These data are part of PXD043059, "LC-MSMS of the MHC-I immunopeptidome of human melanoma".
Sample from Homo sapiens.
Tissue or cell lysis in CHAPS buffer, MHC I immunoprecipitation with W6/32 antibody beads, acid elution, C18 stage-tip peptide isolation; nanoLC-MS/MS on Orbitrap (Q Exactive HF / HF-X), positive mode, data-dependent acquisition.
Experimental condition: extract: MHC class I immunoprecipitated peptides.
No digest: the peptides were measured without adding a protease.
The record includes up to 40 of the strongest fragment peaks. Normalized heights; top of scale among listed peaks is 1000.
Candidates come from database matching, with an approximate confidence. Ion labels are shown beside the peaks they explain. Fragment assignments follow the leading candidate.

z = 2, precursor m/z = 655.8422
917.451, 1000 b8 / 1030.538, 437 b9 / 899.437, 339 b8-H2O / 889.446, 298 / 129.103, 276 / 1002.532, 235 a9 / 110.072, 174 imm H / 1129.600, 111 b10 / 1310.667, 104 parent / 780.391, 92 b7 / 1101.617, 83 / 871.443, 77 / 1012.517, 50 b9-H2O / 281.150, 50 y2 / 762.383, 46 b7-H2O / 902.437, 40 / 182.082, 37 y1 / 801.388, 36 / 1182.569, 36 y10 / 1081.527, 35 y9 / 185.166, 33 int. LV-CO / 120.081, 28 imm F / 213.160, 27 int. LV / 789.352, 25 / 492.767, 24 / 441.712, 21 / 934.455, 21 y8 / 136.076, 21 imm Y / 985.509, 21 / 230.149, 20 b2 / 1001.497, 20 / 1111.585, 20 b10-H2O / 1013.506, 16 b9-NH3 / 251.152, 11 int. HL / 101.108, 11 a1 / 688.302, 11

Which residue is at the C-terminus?
Residue: tyrosine (Y).

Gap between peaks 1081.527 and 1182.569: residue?
Gap: 101.042 | Match: threonine (T) | Residue mass: 101.048

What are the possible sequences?
KTFSQTSHLVY [very high, 99%]

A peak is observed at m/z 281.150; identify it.
The peak at m/z 281.150 is y2: the last 2 residues (VY), charge 1+.

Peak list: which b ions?
b2, b7, b8, b9 and b10.

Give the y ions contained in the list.
y1, y2, y8, y9 and y10.

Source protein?
Zinc finger protein 320 (ZNF320, A2RRD8), residues 252 to 262.